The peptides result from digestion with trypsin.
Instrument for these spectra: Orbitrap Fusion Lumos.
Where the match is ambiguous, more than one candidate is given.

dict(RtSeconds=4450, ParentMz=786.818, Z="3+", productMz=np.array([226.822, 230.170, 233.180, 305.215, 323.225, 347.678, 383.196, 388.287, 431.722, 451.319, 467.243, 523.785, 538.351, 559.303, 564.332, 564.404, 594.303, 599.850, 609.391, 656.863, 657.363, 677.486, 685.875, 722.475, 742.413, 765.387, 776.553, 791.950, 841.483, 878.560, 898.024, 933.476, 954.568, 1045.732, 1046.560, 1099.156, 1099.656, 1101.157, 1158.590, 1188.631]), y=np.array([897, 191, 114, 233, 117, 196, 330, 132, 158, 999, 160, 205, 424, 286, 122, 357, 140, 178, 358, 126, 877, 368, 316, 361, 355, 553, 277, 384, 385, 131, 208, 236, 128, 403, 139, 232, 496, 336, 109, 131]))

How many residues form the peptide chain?
Length: 14 residues.

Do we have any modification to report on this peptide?
Yes, namely a TMTpro tag on the N-terminus, a TMTpro tag on K4, deamidation on N7 and a TMTpro tag on K14.

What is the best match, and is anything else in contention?
(+304.21)-SSDK(+304.21)TAN(+0.98)GIVVLIK(+304.21)
Match confidence: confident
Close rivals: none

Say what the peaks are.
451.32,y1
564.40,y2
677.49,y3
776.55,y4
1045.73,y7
594.30,b3
564.33,b5 2+
599.85,b6 2+
657.36,b7 2+
685.88,b8 2+
742.41,b9 2+
791.95,b10 2+
841.48,b11 2+
898.02,b12 2+
954.57,b13 2+
305.22,whole tag

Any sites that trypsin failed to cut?
Missed after K4; count 1.